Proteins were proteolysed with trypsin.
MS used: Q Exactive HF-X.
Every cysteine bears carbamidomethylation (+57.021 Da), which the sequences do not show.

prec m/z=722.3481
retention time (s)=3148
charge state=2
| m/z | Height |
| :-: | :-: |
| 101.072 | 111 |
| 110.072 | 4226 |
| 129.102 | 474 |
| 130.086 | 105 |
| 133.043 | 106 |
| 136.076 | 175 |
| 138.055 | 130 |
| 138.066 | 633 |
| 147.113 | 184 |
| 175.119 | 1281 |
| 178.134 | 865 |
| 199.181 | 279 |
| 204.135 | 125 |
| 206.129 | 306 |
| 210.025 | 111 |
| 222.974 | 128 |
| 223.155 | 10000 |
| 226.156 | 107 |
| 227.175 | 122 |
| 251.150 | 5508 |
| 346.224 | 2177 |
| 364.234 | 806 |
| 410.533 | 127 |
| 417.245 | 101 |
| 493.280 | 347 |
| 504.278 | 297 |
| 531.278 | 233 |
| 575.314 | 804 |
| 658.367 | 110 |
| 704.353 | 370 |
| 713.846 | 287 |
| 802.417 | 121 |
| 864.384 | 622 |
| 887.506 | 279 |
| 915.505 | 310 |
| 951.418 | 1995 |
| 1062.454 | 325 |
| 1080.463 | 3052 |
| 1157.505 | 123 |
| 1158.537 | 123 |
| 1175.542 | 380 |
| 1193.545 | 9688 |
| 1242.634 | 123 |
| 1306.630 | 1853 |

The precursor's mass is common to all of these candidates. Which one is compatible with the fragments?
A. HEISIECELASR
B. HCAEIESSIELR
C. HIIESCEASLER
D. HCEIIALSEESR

Selected: C, HIIESCEASLER. A count of matched b and y ions gives 4 for A, 3 for B, 13 for C and 2 for D.

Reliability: 0.99
Peak labels: imm H (110.07); imm C(cam) (133.04); y1 (175.12); II-CO internal (199.18); a2 (223.16); II internal (227.18); b2 (251.15); b3-H2O (346.22); b3 (364.23); y3 (417.25); b4 (493.28); y4 (504.28); y5 (575.31); y6 (704.35); y7 (864.38); y8 (951.42); y9-H2O (1062.45); y9 (1080.46); y10-H2O (1175.54); y10 (1193.55); y11 (1306.63)